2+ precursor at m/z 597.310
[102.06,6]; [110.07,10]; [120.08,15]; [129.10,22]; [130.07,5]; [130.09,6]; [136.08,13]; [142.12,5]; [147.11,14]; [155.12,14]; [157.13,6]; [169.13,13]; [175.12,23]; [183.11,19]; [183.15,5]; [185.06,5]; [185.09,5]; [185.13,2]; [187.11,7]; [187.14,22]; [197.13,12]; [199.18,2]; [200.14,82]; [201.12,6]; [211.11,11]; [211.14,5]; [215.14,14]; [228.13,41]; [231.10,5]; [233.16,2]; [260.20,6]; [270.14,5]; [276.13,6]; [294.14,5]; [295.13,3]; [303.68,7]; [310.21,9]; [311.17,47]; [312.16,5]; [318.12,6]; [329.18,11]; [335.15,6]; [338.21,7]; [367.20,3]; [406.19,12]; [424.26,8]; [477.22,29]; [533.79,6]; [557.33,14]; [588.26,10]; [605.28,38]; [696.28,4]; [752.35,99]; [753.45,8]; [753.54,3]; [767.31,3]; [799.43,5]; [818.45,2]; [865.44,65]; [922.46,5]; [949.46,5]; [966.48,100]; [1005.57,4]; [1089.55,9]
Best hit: NLTLFQAAC[Carbamidomethyl]R
Reliability: 0.50
Also possible: NITLFQAAC[Carbamidomethyl]R [0.50]
Neutral mass: 1192.605 Da
Peak labels for the first candidate:
[102.06,6] ?; [110.07,10] ?; [120.08,15] immonium F; [129.10,22] ?; [130.07,5] ?; [130.09,6] ?; [136.08,13] ?; [142.12,5] ?; [147.11,14] ?; [155.12,14] ?; [157.13,6] ?; [169.13,13] ?; [175.12,23] y1; [183.11,19] ?; [183.15,5] ?; [185.06,5] ?; [185.09,5] ?; [185.13,2] ?; [187.11,7] ?; [187.14,22] int. LT-CO; [197.13,12] int. LT-H2O; [199.18,2] ?; [200.14,82] a2; [201.12,6] ?; [211.11,11] b2-NH3; [211.14,5] ?; [215.14,14] int. LT; [228.13,41] b2; [231.10,5] ?; [233.16,2] ?; [260.20,6] ?; [270.14,5] ?; [276.13,6] int. FQ; [294.14,5] ?; [295.13,3] ?; [303.68,7] ?; [310.21,9] ?; [311.17,47] b3-H2O; [312.16,5] b3-NH3; [318.12,6] y2-NH3; [329.18,11] b3; [335.15,6] y2; [338.21,7] ?; [367.20,3] ?; [406.19,12] y3; [424.26,8] b4-H2O; [477.22,29] y4; [533.79,6] ?; [557.33,14] ?; [588.26,10] y5-NH3; [605.28,38] y5; [696.28,4] ?; [752.35,99] y6; [753.45,8] ?; [753.54,3] ?; [767.31,3] ?; [799.43,5] ?; [818.45,2] ?; [865.44,65] y7; [922.46,5] ?; [949.46,5] y8-NH3; [966.48,100] y8; [1005.57,4] ?; [1089.55,9] ?

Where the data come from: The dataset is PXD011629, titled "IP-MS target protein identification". Conditions of this sample: material: SDS-PAGE gel band of immunoprecipitate; treatment: immunoprecipitation with monoclonal antibody; extract: antibody pull-down, in-gel digest. Proteins were subjected to digestion with trypsin. Fragmentation method: HCD.